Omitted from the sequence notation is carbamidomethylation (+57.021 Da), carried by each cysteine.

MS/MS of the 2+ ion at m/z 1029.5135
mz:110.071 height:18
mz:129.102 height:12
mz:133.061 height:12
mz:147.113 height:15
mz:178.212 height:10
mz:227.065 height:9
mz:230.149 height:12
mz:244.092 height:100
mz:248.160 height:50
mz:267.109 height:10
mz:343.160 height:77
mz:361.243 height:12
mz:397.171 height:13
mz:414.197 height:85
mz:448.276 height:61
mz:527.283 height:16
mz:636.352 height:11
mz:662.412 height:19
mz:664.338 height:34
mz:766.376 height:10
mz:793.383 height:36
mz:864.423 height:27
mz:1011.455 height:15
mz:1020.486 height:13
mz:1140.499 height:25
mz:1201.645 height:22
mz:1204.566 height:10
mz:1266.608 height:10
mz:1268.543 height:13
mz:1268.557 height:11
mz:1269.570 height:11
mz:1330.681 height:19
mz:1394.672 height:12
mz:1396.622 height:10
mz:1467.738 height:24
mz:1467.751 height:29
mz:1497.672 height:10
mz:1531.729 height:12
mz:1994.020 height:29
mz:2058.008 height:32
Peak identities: 110.071 (Imm-H), 129.102 (y1-H2O), 147.113 (y1), 227.065 (b2-NH3), 230.149 (y2-H2O), 244.092 (b2), 248.160 (y2), 267.109 (HE internal), 343.160 (b3), 361.243 (y3), 397.171 (b4-NH3), 414.197 (b4), 448.276 (y4), 527.283 (b5), 662.412 (y6), 664.338 (b6), 766.376 (y13 2+), 793.383 (b7), 864.423 (b8), 1011.455 (b9), 1140.499 (b10), 1201.645 (y11-CH4SO), 1268.557 (b11), 1269.570 (b11 isotope), 1330.681 (y12-CH4SO), 1394.672 (y12), 1396.622 (b12), 1467.738 (y13-CH4SO), 1497.672 (b13), 1531.729 (y13), 2058.008 (prec)
Top candidate: DQVAIHEAM[Oxidation]EQQTISITK (confidence 99%)
Theoretical neutral mass: 2057.0099 Da
Precursor error: +1.2 ppm
Intensity explained: 86%
Bond coverage: 16 of 17
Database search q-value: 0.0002
Residues the ladder does not order: D1-Q2

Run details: Peptides were generated by digestion with trypsin. Spectra were acquired on Orbitrap Fusion Lumos.